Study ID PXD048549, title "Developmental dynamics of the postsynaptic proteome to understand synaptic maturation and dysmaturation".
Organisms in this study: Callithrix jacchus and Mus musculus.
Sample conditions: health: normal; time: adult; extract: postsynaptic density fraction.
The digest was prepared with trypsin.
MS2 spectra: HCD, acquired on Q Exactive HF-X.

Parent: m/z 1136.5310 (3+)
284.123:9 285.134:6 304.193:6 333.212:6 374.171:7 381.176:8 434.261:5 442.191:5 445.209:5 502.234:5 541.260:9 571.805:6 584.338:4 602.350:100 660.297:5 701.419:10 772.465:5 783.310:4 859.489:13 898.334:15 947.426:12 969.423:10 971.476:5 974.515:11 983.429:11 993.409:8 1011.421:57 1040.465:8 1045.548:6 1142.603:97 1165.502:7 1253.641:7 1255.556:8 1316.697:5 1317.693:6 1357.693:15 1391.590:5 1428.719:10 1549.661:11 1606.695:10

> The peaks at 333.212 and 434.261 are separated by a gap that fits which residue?
Between the peaks lies a gap of 101.049, matching threonine (T), for which the residue mass is 101.048.

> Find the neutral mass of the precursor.
3406.571 Da = 3 × (m/z − 1.00728).

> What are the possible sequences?
  FHTSM[Oxidation]YDLPGPESAGPFEASQPADSAVPATSVK [very high]

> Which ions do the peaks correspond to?
284.123: GPE internal, 285.134: b2, 333.212: y3, 374.171: PFE internal, 381.176: PGPE internal, 434.261: y4, 442.191: PESAG internal, 445.209: PFEA internal, 541.260: PADSAV internal, 571.805: y12^2+, 584.338: y6-H2O, 602.350: y6, 660.297: PFEASQ internal, 701.419: y7, 783.310: b6, 859.489: y9, 898.334: b7, 947.426: b8-CH4SO, 974.515: y10, 983.429: a8, 993.409: b8-H2O, 1011.421: b8, 1045.548: y11, 1142.603: y12, 1165.502: b10, 1253.641: y13-NH3, 1357.693: y14, 1391.590: b12, 1428.719: y15, 1549.661: b14, 1606.695: b15

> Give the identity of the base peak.
m/z: 602.350 | Ion: y6 | Description: the last 6 residues (PATSVK), charge 1+

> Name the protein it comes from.
Microtubule associated protein 1A (MAP1A, F7HYN0, Callithrix jacchus), residues 1006 to 1038.

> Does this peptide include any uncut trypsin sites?
None.